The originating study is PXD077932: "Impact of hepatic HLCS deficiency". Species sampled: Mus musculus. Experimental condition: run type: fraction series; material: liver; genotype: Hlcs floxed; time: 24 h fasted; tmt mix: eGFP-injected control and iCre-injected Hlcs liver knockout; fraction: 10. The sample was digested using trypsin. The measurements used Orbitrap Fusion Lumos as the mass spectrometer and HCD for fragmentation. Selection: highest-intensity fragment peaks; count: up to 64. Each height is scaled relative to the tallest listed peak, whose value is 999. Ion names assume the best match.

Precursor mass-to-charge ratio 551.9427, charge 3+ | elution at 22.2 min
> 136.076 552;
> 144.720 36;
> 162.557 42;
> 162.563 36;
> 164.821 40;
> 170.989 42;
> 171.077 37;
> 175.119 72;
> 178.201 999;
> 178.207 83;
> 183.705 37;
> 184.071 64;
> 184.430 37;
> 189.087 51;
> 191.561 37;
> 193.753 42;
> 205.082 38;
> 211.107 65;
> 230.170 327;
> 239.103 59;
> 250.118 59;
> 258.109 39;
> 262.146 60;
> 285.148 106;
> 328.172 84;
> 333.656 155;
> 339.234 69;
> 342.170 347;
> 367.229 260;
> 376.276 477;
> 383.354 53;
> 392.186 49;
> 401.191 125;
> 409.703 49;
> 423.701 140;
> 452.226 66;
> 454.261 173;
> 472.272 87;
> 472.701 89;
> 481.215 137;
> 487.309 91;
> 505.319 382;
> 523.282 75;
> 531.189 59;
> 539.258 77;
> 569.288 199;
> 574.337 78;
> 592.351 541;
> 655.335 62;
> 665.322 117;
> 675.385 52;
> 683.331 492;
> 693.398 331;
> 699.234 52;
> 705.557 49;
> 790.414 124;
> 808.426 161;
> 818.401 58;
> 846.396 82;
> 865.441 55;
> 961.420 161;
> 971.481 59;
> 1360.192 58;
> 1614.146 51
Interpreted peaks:
| m/z | ion |
|---|---|
| 136.076 | Imm-Y |
| 171.077 | internal-TS-18 |
| 189.087 | internal-TS |
| 230.170 | tag ion |
| 285.148 | b3^2 |
| 333.656 | b4-17^2 |
| 339.234 | a1 |
| 342.170 | b4^2 |
| 367.229 | b1 |
| 376.276 | y1 |
| 423.701 | b5^2 |
| 454.261 | b2 |
| 472.701 | b6-17^2 |
| 481.215 | b6^2 |
| 487.309 | y2-18 |
| 505.319 | y2 |
| 569.288 | b3 |
| 574.337 | y3-18 |
| 592.351 | y3 |
| 655.335 | a4 |
| 665.322 | b4-18 |
| 675.385 | y4-18 |
| 683.331 | b4 |
| 693.398 | y4 |
| 790.414 | y5-18 |
| 808.426 | y5 |
| 818.401 | a5 |
| 846.396 | b5 |
| 961.420 | b6 |
| 971.481 | y6 |
Ranking:
1) [TMT6plex]-HSN[Deamidated]NYDTSEK[TMT6plex] [confident]
Modifications: a TMT 6/10/11-plex tag on the N-terminus, deamidation on N3 and a TMT 6/10/11-plex tag on K10
Mass error: +0.9 ppm
Matched intensity: 67%
Cleavages seen: 9 of 9
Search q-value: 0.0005
Protein match: Inositol polyphosphate 5-phosphatase K (Inpp5k, Q8C5L6)